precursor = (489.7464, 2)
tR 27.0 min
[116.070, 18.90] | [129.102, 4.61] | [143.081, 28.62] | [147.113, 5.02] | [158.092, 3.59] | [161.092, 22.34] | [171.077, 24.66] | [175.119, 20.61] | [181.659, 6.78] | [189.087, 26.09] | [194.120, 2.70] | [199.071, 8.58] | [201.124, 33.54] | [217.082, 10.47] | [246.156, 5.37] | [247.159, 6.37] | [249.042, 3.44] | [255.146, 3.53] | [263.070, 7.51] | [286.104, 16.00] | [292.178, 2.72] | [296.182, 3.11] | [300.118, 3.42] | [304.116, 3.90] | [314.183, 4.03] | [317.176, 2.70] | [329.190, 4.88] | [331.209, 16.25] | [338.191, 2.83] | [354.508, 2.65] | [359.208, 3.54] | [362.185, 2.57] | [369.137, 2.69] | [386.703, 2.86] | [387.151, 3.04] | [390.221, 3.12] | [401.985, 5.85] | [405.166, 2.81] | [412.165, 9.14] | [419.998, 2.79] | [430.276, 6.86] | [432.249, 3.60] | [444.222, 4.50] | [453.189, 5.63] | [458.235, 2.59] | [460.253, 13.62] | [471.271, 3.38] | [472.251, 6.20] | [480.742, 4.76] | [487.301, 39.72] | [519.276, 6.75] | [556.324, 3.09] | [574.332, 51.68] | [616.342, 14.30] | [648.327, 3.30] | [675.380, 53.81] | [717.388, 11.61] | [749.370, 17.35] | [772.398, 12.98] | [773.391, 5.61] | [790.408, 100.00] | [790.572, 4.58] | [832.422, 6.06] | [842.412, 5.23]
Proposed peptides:
* STDTSGVGVR, probability 99%
Mods: none | Formula: C38H67N13O17 | Precursor mass error: +0.5 ppm | Bonds covered: 7 of 9 | Source protein: 3-ketosteroid-9-alpha-monooxygenase, oxygenase component (kshA, P71875) | Position in protein: 2-11 | Observed mass: 977.478 Da
Peak assignments:
[116.070, 18.90] n/a | [129.102, 4.61] n/a | [143.081, 28.62] n/a | [147.113, 5.02] n/a | [158.092, 3.59] y1-NH3 | [161.092, 22.34] a2 | [171.077, 24.66] b2-H2O | [175.119, 20.61] y1 | [181.659, 6.78] n/a | [189.087, 26.09] b2 | [194.120, 2.70] n/a | [199.071, 8.58] int TD-H2O | [201.124, 33.54] n/a | [217.082, 10.47] int TD | [246.156, 5.37] n/a | [247.159, 6.37] n/a | [249.042, 3.44] n/a | [255.146, 3.53] n/a | [263.070, 7.51] n/a | [286.104, 16.00] b3-H2O | [292.178, 2.72] n/a | [296.182, 3.11] n/a | [300.118, 3.42] n/a | [304.116, 3.90] b3 | [314.183, 4.03] y3-NH3 | [317.176, 2.70] n/a | [329.190, 4.88] y7-H2O^2 | [331.209, 16.25] y3 | [338.191, 2.83] y7^2 | [354.508, 2.65] n/a | [359.208, 3.54] n/a | [362.185, 2.57] n/a | [369.137, 2.69] n/a | [386.703, 2.86] y8-H2O^2 | [387.151, 3.04] b4-H2O | [390.221, 3.12] n/a | [401.985, 5.85] n/a | [405.166, 2.81] b4 | [412.165, 9.14] n/a | [419.998, 2.79] n/a | [430.276, 6.86] y4 | [432.249, 3.60] n/a | [444.222, 4.50] n/a | [453.189, 5.63] n/a | [458.235, 2.59] n/a | [460.253, 13.62] n/a | [471.271, 3.38] n/a | [472.251, 6.20] n/a | [480.742, 4.76] precursor-H2O^2 | [487.301, 39.72] y5 | [519.276, 6.75] n/a | [556.324, 3.09] y6-H2O | [574.332, 51.68] y6 | [616.342, 14.30] n/a | [648.327, 3.30] n/a | [675.380, 53.81] y7 | [717.388, 11.61] n/a | [749.370, 17.35] n/a | [772.398, 12.98] y8-H2O | [773.391, 5.61] n/a | [790.408, 100.00] y8 | [790.572, 4.58] n/a | [832.422, 6.06] n/a | [842.412, 5.23] n/a
Apparently also in the isolation window: M[+15.9949]DTGVTSPR [z=2] - b2 263.070, y3 359.208, y4 460.253, y6 616.342, y7 717.388, y8 832.422

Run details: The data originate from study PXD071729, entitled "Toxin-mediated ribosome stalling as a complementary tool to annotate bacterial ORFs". This sample is of Mycobacterium tuberculosis H37Rv origin. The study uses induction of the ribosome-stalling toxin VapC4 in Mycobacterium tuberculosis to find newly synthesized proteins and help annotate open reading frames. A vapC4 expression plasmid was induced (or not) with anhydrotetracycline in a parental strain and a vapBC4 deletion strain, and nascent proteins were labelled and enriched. The digesting enzyme was trypsin. MS instrument: Orbitrap Eclipse.